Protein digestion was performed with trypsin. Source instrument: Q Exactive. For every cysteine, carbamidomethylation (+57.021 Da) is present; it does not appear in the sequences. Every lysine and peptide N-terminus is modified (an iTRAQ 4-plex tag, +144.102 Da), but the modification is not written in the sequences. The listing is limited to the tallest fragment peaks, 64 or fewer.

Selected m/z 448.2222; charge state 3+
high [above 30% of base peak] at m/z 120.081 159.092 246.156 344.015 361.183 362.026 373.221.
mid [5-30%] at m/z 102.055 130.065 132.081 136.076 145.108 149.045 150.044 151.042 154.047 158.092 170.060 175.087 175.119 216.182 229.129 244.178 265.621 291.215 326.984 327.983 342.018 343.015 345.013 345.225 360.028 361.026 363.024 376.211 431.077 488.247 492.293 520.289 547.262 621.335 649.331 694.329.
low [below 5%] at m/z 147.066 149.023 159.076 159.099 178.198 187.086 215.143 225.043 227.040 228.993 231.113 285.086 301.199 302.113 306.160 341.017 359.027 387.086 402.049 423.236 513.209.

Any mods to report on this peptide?
No, none to report.

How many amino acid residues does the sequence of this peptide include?
Number of residues: 9.

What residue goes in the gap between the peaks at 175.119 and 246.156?
The peaks are 71.037 apart, matching alanine (A) with residue mass 71.037.

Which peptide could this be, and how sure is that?
#1 VEFEFWDAR | 99%

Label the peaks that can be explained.
102.055  immonium E
120.081  immonium F
145.108  tag ion
158.092  y1-NH3+
159.092  immonium W
175.119  y1+
216.182  a1+
229.129  y2-NH3+
244.178  b1+
246.156  y2+
265.621  y4-NH3++
302.113  WD internal
345.225  a2+
361.183  y3+
373.221  b2+
492.293  a3+
520.289  b3+
547.262  y4+
621.335  a4+
649.331  b4+
694.329  y5+

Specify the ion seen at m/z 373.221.
m/z 373.221 corresponds to b2+, i.e. the first 2 residues (VE), charge 1+.

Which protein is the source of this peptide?
Dynein axonemal heavy chain 17 (Dnah17, Q69Z23), residues 223 to 231.

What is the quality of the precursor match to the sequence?
From the calculated m/z, 448.2231, an error of -2.1 ppm follows.